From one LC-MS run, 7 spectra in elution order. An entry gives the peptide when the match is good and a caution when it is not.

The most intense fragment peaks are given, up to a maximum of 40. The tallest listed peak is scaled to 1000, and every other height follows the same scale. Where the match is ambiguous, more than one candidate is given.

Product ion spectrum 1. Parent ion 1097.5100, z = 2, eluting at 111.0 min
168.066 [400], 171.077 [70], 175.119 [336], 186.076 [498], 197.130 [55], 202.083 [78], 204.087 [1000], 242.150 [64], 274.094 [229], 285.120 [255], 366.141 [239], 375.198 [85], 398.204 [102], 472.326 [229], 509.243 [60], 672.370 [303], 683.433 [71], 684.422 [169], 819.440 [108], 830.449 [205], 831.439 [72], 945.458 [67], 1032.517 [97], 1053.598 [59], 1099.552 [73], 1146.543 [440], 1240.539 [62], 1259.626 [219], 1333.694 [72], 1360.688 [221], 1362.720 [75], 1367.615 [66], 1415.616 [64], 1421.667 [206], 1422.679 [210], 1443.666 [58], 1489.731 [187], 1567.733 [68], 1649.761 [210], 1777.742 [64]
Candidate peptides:
1) NSTLQC[+57.0215]ETINSDNEDLLAR with an M+1 precursor: good, 90%
Interpreted peaks:
168.066 [400] = unassigned, 171.077 [70] = unassigned, 175.119 [336] = y1+, 186.076 [498] = unassigned, 197.130 [55] = unassigned, 202.083 [78] = b2+, 204.087 [1000] = unassigned, 242.150 [64] = unassigned, 274.094 [229] = unassigned, 285.120 [255] = b3-H2O+, 366.141 [239] = unassigned, 375.198 [85] = unassigned, 398.204 [102] = b4-H2O+, 472.326 [229] = y4+, 509.243 [60] = unassigned, 672.370 [303] = unassigned, 683.433 [71] = unassigned, 684.422 [169] = unassigned, 819.440 [108] = unassigned, 830.449 [205] = y7+, 831.439 [72] = unassigned, 945.458 [67] = y8+, 1032.517 [97] = unassigned, 1053.598 [59] = unassigned, 1099.552 [73] = unassigned, 1146.543 [440] = y10+, 1240.539 [62] = unassigned, 1259.626 [219] = y11+, 1333.694 [72] = unassigned, 1360.688 [221] = y12+, 1362.720 [75] = unassigned, 1367.615 [66] = unassigned, 1415.616 [64] = unassigned, 1421.667 [206] = unassigned, 1422.679 [210] = unassigned, 1443.666 [58] = unassigned, 1489.731 [187] = y13+, 1567.733 [68] = unassigned, 1649.761 [210] = y14+, 1777.742 [64] = unassigned

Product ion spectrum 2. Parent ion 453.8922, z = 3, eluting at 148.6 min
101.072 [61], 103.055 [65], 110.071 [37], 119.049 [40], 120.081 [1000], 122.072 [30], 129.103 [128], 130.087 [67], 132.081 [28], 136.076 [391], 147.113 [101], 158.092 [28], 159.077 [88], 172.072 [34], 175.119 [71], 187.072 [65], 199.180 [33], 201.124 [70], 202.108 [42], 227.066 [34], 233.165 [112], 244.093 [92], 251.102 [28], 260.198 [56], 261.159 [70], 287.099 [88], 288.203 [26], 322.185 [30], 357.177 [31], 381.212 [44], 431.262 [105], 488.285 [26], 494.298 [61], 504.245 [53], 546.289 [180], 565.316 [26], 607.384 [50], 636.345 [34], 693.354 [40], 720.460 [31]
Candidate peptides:
1) FLQDYFDGNLK: firm, 99%
Interpreted peaks:
101.072 [61] = immonium Q, 103.055 [65] = unassigned, 110.071 [37] = unassigned, 119.049 [40] = unassigned, 120.081 [1000] = immonium F, 122.072 [30] = unassigned, 129.103 [128] = y1-H2O+, 130.087 [67] = y1-NH3+, 132.081 [28] = unassigned, 136.076 [391] = immonium Y, 147.113 [101] = y1+, 158.092 [28] = unassigned, 159.077 [88] = unassigned, 172.072 [34] = internal GN, 175.119 [71] = unassigned, 187.072 [65] = unassigned, 199.180 [33] = unassigned, 201.124 [70] = unassigned, 202.108 [42] = unassigned, 227.066 [34] = unassigned, 233.165 [112] = a2+, 244.093 [92] = internal QD, 251.102 [28] = unassigned, 260.198 [56] = y2+, 261.159 [70] = b2+, 287.099 [88] = internal DGN, 288.203 [26] = unassigned, 322.185 [30] = unassigned, 357.177 [31] = internal LQD, 381.212 [44] = unassigned, 431.262 [105] = y4+, 488.285 [26] = unassigned, 494.298 [61] = unassigned, 504.245 [53] = b4+, 546.289 [180] = y5+, 565.316 [26] = unassigned, 607.384 [50] = unassigned, 636.345 [34] = unassigned, 693.354 [40] = y6+, 720.460 [31] = unassigned

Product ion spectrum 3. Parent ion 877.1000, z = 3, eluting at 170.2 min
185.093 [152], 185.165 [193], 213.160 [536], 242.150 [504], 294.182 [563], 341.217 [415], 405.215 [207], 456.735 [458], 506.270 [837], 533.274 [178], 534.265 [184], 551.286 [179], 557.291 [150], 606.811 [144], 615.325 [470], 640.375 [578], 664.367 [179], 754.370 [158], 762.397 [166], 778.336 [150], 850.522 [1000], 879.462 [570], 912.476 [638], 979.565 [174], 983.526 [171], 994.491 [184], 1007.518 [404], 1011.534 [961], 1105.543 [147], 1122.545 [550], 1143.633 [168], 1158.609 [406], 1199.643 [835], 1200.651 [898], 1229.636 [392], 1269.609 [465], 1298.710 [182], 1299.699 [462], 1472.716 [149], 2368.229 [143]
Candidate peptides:
1) RPQRATSN[+0.9840]VFAMFDQSQIQEFK: tentative, 60%
2) RPQR[+0.9840]ATSNVFAMFDQSQIQEFK: speculative, 15%
3) R[+0.9840]PQRATSNVFAMFDQSQIQEFK: speculative, 10%
4) RPQ[+0.9840]RATSNVFAMFDQSQIQEFK: speculative, 10%
Interpreted peaks (best match):
185.093 [152] = unassigned, 185.165 [193] = unassigned, 213.160 [536] = unassigned, 242.150 [504] = internal QI, 294.182 [563] = y2+, 341.217 [415] = unassigned, 405.215 [207] = y3-H2O+, 456.735 [458] = b8++, 506.270 [837] = b9++, 533.274 [178] = y4-H2O+, 534.265 [184] = y4-NH3+, 551.286 [179] = y4+, 557.291 [150] = unassigned, 606.811 [144] = b11-NH3++, 615.325 [470] = b11++, 640.375 [578] = unassigned, 664.367 [179] = y5+, 754.370 [158] = b13++, 762.397 [166] = unassigned, 778.336 [150] = unassigned, 850.522 [1000] = unassigned, 879.462 [570] = y7+, 912.476 [638] = b8+, 979.565 [174] = unassigned, 983.526 [171] = unassigned, 994.491 [184] = b9-NH3+, 1007.518 [404] = y8+, 1011.534 [961] = b9+, 1105.543 [147] = unassigned, 1122.545 [550] = y9+, 1143.633 [168] = unassigned, 1158.609 [406] = b10+, 1199.643 [835] = unassigned, 1200.651 [898] = unassigned, 1229.636 [392] = b11+, 1269.609 [465] = y10+, 1298.710 [182] = unassigned, 1299.699 [462] = unassigned, 1472.716 [149] = unassigned, 2368.229 [143] = unassigned

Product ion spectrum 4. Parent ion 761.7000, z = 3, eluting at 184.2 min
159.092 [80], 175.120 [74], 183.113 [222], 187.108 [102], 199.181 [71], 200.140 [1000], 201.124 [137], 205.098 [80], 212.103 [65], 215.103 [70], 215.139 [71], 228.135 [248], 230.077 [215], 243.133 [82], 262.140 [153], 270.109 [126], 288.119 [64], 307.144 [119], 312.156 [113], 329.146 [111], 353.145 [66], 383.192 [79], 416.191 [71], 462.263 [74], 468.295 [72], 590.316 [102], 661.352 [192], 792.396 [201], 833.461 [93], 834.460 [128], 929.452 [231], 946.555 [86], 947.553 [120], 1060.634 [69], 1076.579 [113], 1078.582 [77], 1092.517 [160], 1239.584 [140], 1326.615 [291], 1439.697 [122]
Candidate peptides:
1) NINDVDTALSFYHMAGASLDK with an M+1 precursor: good, 90%
Interpreted peaks:
159.092 [80] = unassigned, 175.120 [74] = unassigned, 183.113 [222] = internal LS-H2O, 187.108 [102] = internal DV-CO, 199.181 [71] = unassigned, 200.140 [1000] = a2+, 201.124 [137] = internal LS, 205.098 [80] = unassigned, 212.103 [65] = unassigned, 215.103 [70] = internal DV, 215.139 [71] = unassigned, 228.135 [248] = b2+, 230.077 [215] = internal ND, 243.133 [82] = unassigned, 262.140 [153] = y2+, 270.109 [126] = internal DTA-H2O, 288.119 [64] = internal DTA, 307.144 [119] = unassigned, 312.156 [113] = unassigned, 329.146 [111] = internal NDV, 353.145 [66] = unassigned, 383.192 [79] = unassigned, 416.191 [71] = unassigned, 462.263 [74] = unassigned, 468.295 [72] = unassigned, 590.316 [102] = y6+, 661.352 [192] = y7+, 792.396 [201] = y8+, 833.461 [93] = unassigned, 834.460 [128] = unassigned, 929.452 [231] = y9+, 946.555 [86] = unassigned, 947.553 [120] = unassigned, 1060.634 [69] = unassigned, 1076.579 [113] = unassigned, 1078.582 [77] = unassigned, 1092.517 [160] = y10+, 1239.584 [140] = y11+, 1326.615 [291] = y12+, 1439.697 [122] = y13+

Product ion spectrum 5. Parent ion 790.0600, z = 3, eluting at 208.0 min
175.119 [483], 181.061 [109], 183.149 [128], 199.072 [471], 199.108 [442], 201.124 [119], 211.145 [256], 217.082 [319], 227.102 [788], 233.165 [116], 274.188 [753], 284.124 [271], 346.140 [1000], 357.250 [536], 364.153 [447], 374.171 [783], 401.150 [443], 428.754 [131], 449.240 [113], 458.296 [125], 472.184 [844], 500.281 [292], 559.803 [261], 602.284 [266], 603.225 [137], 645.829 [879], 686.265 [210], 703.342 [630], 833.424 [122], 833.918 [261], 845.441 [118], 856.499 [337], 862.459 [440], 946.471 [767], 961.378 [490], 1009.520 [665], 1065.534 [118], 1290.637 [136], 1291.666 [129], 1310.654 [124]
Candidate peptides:
1) ESFLPEFIN[+0.9840]GDFDSIRPEVR: good, 90%
Interpreted peaks:
175.119 [483] = y1+, 181.061 [109] = unassigned, 183.149 [128] = internal LP-CO, 199.072 [471] = b2-H2O+, 199.108 [442] = internal PE-CO, 201.124 [119] = internal SI, 211.145 [256] = internal LP, 217.082 [319] = b2+, 227.102 [788] = internal PE, 233.165 [116] = unassigned, 274.188 [753] = y2+, 284.124 [271] = unassigned, 346.140 [1000] = b3-H2O+, 357.250 [536] = unassigned, 364.153 [447] = b3+, 374.171 [783] = internal PEF, 401.150 [443] = unassigned, 428.754 [131] = y7++, 449.240 [113] = unassigned, 458.296 [125] = unassigned, 472.184 [844] = unassigned, 500.281 [292] = y4+, 559.803 [261] = y9++, 602.284 [266] = internal PEFIN[+0.9840], 603.225 [137] = unassigned, 645.829 [879] = y11++, 686.265 [210] = unassigned, 703.342 [630] = b6+, 833.424 [122] = y14++, 833.918 [261] = unassigned, 845.441 [118] = unassigned, 856.499 [337] = y7+, 862.459 [440] = unassigned, 946.471 [767] = y16++, 961.378 [490] = unassigned, 1009.520 [665] = unassigned, 1065.534 [118] = unassigned, 1290.637 [136] = y11+, 1291.666 [129] = unassigned, 1310.654 [124] = unassigned

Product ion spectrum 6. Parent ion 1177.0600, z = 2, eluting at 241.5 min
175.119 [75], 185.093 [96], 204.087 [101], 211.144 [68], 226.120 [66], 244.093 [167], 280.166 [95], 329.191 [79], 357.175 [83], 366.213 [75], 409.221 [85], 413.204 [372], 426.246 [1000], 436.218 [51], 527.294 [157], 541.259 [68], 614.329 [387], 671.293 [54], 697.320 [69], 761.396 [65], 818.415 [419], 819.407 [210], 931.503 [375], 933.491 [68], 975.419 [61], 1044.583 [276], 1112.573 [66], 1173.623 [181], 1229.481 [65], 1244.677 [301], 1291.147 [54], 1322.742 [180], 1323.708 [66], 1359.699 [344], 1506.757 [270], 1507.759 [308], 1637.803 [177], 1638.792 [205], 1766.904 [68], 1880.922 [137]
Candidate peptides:
1) SSPSLDQMFDAEILGFSTPPGR with an M+1 precursor: good, 90%
Interpreted peaks:
175.119 [75] = y1+, 185.093 [96] = internal SP, 204.087 [101] = unassigned, 211.144 [68] = unassigned, 226.120 [66] = unassigned, 244.093 [167] = internal DQ, 280.166 [95] = unassigned, 329.191 [79] = y3+, 357.175 [83] = internal LDQ, 366.213 [75] = unassigned, 409.221 [85] = y4-NH3+, 413.204 [372] = internal PSLD, 426.246 [1000] = y4+, 436.218 [51] = unassigned, 527.294 [157] = y5+, 541.259 [68] = internal PSLDQ, 614.329 [387] = y6+, 671.293 [54] = unassigned, 697.320 [69] = b7-H2O+, 761.396 [65] = y7+, 818.415 [419] = y8+, 819.407 [210] = y15++, 931.503 [375] = y9+, 933.491 [68] = unassigned, 975.419 [61] = b9-H2O+, 1044.583 [276] = y10+, 1112.573 [66] = unassigned, 1173.623 [181] = y11+, 1229.481 [65] = unassigned, 1244.677 [301] = y12+, 1291.147 [54] = unassigned, 1322.742 [180] = unassigned, 1323.708 [66] = unassigned, 1359.699 [344] = y13+, 1506.757 [270] = y14+, 1507.759 [308] = y14+ M+1, 1637.803 [177] = y15+, 1638.792 [205] = unassigned, 1766.904 [68] = unassigned, 1880.922 [137] = unassigned

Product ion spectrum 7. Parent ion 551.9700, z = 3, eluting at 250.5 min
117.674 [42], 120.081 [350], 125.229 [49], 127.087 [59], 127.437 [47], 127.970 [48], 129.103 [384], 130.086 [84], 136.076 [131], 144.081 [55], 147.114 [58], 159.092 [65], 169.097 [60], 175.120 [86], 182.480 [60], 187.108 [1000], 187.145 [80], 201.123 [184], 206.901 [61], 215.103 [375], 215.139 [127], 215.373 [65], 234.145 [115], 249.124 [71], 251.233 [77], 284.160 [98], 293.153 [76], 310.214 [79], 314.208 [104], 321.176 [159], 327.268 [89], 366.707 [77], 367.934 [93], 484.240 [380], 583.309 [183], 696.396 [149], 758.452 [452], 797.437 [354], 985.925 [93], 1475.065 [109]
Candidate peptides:
1) DVLSTDILTLVYSSK: firm, 99%
Interpreted peaks:
117.674 [42] = unassigned, 120.081 [350] = unassigned, 125.229 [49] = unassigned, 127.087 [59] = unassigned, 127.437 [47] = unassigned, 127.970 [48] = unassigned, 129.103 [384] = y1-H2O+, 130.086 [84] = y1-NH3+, 136.076 [131] = immonium Y, 144.081 [55] = unassigned, 147.114 [58] = y1+, 159.092 [65] = unassigned, 169.097 [60] = unassigned, 175.120 [86] = unassigned, 182.480 [60] = unassigned, 187.108 [1000] = a2+, 187.145 [80] = internal LT-CO, 201.123 [184] = internal LS, 206.901 [61] = unassigned, 215.103 [375] = b2+, 215.139 [127] = internal LT, 215.373 [65] = unassigned, 234.145 [115] = y2+, 249.124 [71] = unassigned, 251.233 [77] = unassigned, 284.160 [98] = unassigned, 293.153 [76] = unassigned, 310.214 [79] = unassigned, 314.208 [104] = internal TLV, 321.176 [159] = y3+, 327.268 [89] = unassigned, 366.707 [77] = unassigned, 367.934 [93] = unassigned, 484.240 [380] = y4+, 583.309 [183] = y5+, 696.396 [149] = y6+, 758.452 [452] = unassigned, 797.437 [354] = y7+, 985.925 [93] = unassigned, 1475.065 [109] = unassigned

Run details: The sample is from Homo sapiens. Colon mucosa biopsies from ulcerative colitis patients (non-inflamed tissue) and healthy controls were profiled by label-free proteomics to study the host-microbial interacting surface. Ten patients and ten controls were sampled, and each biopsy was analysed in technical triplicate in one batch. Sample details: material: colon mucosa biopsy (sigmoid); clinical group: healthy control; method: nanoLC C18, Q Exactive Plus, positive DDA, label-free. Cleaved with trypsin. The fragments were produced by HCD.